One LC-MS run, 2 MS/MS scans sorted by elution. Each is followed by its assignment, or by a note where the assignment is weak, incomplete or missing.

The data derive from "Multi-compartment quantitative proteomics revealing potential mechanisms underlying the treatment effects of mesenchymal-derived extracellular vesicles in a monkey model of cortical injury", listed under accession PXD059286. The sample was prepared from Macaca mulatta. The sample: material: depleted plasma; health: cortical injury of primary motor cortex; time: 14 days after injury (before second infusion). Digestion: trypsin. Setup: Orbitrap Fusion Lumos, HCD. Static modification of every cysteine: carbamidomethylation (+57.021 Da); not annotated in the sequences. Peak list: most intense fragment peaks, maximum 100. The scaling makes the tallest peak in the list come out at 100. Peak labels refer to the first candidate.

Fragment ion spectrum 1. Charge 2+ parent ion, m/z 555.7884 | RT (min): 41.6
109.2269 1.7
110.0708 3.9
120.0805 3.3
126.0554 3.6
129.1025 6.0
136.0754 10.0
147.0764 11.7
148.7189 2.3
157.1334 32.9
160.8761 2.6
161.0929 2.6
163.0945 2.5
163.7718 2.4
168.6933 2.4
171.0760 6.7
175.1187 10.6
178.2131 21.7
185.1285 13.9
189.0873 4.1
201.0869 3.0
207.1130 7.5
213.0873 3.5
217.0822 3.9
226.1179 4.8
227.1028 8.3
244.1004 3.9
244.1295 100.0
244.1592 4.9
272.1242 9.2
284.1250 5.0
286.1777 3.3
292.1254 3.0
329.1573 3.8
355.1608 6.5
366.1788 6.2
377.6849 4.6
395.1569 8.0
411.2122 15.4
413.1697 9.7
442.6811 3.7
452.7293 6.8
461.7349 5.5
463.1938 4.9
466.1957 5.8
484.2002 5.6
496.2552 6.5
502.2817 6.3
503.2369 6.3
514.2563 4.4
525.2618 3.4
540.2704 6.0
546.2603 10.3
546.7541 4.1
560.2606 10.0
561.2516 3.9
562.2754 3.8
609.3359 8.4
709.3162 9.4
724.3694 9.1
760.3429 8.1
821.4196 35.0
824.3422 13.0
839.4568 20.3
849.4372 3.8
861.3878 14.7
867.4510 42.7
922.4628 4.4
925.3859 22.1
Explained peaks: -
Best candidate: no peptide assigned

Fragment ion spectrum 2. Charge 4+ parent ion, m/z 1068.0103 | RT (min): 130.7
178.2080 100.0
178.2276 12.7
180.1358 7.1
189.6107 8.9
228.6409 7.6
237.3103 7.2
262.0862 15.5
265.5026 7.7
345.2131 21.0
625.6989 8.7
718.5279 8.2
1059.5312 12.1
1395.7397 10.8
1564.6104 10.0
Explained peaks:
y3 +PTK 345.2131
y12 1395.7397
b2 +TC 262.0862
Best candidate: TCIGETTESTQCEDEELEHLRLLEPHCFPLSLVPTK [60%]